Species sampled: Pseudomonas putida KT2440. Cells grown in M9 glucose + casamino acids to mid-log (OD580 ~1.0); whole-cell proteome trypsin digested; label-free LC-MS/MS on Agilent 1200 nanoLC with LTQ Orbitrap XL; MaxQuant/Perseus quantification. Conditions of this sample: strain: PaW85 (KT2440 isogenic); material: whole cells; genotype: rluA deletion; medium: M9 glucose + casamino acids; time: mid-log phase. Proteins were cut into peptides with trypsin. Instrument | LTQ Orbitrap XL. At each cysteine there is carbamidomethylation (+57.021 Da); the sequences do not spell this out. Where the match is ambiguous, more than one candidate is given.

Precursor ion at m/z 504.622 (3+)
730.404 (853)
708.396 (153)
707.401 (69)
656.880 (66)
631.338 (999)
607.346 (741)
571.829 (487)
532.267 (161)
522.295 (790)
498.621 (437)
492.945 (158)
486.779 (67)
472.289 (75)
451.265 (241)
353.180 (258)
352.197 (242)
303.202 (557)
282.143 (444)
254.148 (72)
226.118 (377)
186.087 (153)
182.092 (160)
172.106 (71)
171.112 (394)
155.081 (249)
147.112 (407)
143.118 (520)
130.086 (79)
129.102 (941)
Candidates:
1. QAVAVANKVVNDGVK (99%)
Calculated monoisotopic mass: 1510.8467 Da | Intensity explained: 89% | Bond coverage: 10 of 14 | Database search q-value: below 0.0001 | Protein: Branched-chain amino acids ABC transporter-periplasmic leucine binding subunit (livK, Q88NR4) | Location: 80-94 | Precursor neutral mass: 1510.844 Da | Stretches of unproven order: Q1-A2, N7-K8, N11-D12, G13-V14
Fragment ions:
* 129.102 = y1-H2O
* 130.086 = y1-NH3
* 143.118 = int(AV-CO)
* 147.112 = y1
* 171.112 = int(AV)
* 172.106 = a2
* 182.092 = b2-H2O
* 186.087 = int(AN)
* 282.143 = b3-NH3
* 303.202 = y3
* 352.197 = b4-H2O
* 353.180 = b4-NH3
* 451.265 = b5-H2O
* 486.779 = y9(2+)
* 498.621 = p-H2O(3+)
* 522.295 = y10(2+)
* 532.267 = y5
* 571.829 = y11(2+)
* 607.346 = y12(2+)
* 631.338 = y6
* 656.880 = y13(2+)
* 730.404 = y7